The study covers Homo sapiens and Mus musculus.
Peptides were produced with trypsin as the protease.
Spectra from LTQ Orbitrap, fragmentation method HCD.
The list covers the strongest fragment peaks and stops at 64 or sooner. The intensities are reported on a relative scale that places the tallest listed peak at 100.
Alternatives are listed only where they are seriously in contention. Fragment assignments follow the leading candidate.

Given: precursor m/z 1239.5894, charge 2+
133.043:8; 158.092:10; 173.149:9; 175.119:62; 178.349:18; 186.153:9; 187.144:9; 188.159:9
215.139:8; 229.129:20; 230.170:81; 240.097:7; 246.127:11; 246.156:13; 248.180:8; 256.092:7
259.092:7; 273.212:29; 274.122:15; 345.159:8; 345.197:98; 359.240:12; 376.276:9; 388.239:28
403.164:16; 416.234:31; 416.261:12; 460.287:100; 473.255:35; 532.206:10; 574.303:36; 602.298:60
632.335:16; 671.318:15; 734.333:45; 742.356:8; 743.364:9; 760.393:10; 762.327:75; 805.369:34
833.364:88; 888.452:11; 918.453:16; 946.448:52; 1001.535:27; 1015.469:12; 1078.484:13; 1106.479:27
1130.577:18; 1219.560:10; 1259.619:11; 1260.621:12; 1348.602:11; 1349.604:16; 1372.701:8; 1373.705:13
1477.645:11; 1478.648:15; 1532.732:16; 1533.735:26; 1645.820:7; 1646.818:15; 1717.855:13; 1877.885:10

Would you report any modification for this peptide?
Yes, this peptide carries a TMT 6/10/11-plex tag on the N-terminus, carbamidomethylation on C5 and carbamidomethylation on C8.

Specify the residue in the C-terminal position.
Residue: arginine (R).

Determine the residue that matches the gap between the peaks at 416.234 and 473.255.
With a residue mass of 57.021, glycine (G) matches the gap of 57.021.

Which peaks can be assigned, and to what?
175.119 = y1+, 246.156 = y2+, 359.240 = y3+, 460.287 = y4+, 632.335 = y6+, 760.393 = y7+, 888.452 = y8+, 1001.535 = y9+, 1130.577 = y10+, 1259.619 = y11+, 1372.701 = y12+, 1532.732 = y13+, 1645.820 = y14+, 345.197 = b1+, 416.234 = b2+, 473.255 = b3+, 602.298 = b4+, 762.327 = b5+, 833.364 = b6+, 946.448 = b7+, 1106.479 = b8+, 1219.560 = b9+, 1348.602 = b10+, 1477.645 = b11+, 158.092 = y1-NH3+, 229.129 = y2-NH3+, 743.364 = y7-NH3+, 388.239 = a2+, 574.303 = a4+, 734.333 = a5+, 805.369 = a6+, 918.453 = a7+, 1078.484 = a8+, 187.144 = int TI-CO, 215.139 = int TI, 246.127 = int IC[Carbamidomethyl]-CO, 259.092 = int EE, 274.122 = int IC[Carbamidomethyl], 345.159 = int C[Carbamidomethyl]AI, 403.164 = int C[Carbamidomethyl]LE, 532.206 = int C[Carbamidomethyl]LEE, 133.043 = imm C(cam), 230.170 = whole tag, 1260.621 = y11+ M+1, 1349.604 = b10+ M+1, 1373.705 = y12+ M+1, 1478.648 = b11+ M+1, 1533.735 = y13+ M+1

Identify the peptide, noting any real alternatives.
[TMT6plex]-DAGEC[Carbamidomethyl]AIC[Carbamidomethyl]LEELQQGDTIAR - 99%

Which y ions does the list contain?
y1, y2, y3, y4, y6, y7, y8, y9, y10, y11, y12, y13 and y14.

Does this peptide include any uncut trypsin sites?
None present.

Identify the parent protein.
E3 ubiquitin-protein ligase ZNRF2 (ZNRF2, Q8NHG8, Homo sapiens), residues 195 to 214.